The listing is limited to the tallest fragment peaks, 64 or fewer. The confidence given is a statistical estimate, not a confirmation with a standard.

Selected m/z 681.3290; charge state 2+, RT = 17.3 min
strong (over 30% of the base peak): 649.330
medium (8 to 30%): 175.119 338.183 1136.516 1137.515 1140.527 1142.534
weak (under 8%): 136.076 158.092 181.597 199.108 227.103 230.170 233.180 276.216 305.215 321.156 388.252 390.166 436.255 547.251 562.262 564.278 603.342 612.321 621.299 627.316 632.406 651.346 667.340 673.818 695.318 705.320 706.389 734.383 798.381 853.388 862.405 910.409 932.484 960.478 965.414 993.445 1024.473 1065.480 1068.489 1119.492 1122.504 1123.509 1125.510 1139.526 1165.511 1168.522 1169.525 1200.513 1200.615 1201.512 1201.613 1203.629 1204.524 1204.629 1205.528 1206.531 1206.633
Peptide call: (tmtpro)-M(ox)GGTMPEYR
How sure: 99%
Precursor error: -0.4 ppm
Cleavages seen: 6 of 8
From protein: Glycine N-acyltransferase (Glyat, Q91XE0)
Position in protein: 230-238
Precursor neutral mass: 1360.643 Da
Residues whose order the peaks leave open: G3-T4, P6-E7
What each peak is:
175.119 y1
338.183 y2
564.278 y4
695.318 y5
853.388 y7
910.409 y8
667.340 b4
798.381 b5
1024.473 b7
158.092 y1-NH3
321.156 y2-NH3
547.251 y4-NH3
603.342 b4-CH4SO
649.330 b4-H2O
734.383 b5-CH4SO
960.478 b7-CH4SO
1169.525 b8-H2O
199.108 internal-PE-CO
227.103 internal-PE
390.166 internal-PEY
136.076 immonium Y
305.215 tag ion

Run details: This sample is of Mus musculus origin. The sample: material: liver; mixed channels: liver from 8 mouse strains (129S1/SvImJ, A/J, C57BL/6J, CAST/EiJ, NOD/ShiLtJ, NZO/HlLtJ, PWK/PhJ, WSB/EiJ). Proteolysis: trypsin. Recorded with HCD fragmentation (instrument: Orbitrap Eclipse).